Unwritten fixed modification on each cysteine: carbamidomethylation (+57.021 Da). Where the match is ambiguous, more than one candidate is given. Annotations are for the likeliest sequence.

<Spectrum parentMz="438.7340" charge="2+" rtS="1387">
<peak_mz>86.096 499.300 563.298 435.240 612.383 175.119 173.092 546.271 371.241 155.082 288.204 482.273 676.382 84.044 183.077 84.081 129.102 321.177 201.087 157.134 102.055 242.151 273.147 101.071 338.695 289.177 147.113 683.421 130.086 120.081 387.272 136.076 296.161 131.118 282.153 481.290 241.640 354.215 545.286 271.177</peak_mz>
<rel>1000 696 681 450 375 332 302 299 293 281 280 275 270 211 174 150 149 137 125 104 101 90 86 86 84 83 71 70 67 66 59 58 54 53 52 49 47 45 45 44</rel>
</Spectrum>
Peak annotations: y1 175.119; y2 288.204; y3 435.240; y4 563.298; y4²⁺ 282.153; y5 676.382; y5²⁺ 338.695; b2 201.087; y2-NH3 271.177; y3-CH4SO 371.241; y4-CH4SO 499.300; y4-H2O 545.286; y4-NH3 546.271; y5-CH4SO 612.383; y6-CH4SO 683.421; b2-H2O 183.077; b3-H2O 296.161; a1 102.055; a2 173.092; internal-LQ 242.151; immonium E-H2O 84.044; immonium L/I 86.096; immonium Q 101.071
Proposed sequence: EALQM(+15.99)LR
ID confidence: near certain, 99%
Mods: oxidation on M5 | Theoretical neutral mass: 875.4535 Da

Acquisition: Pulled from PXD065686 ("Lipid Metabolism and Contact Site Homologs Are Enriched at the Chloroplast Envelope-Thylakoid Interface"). The sample was prepared from Lathyrus oleraceus. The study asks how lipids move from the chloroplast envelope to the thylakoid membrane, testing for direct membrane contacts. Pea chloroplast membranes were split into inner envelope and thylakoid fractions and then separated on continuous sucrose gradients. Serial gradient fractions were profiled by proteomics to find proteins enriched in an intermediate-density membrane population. The sample: material: chloroplast membrane fraction; extract: sucrose gradient membrane fraction, in-gel tryptic digest. Peptides were produced with trypsin as the protease. Spectra were acquired on Orbitrap Eclipse.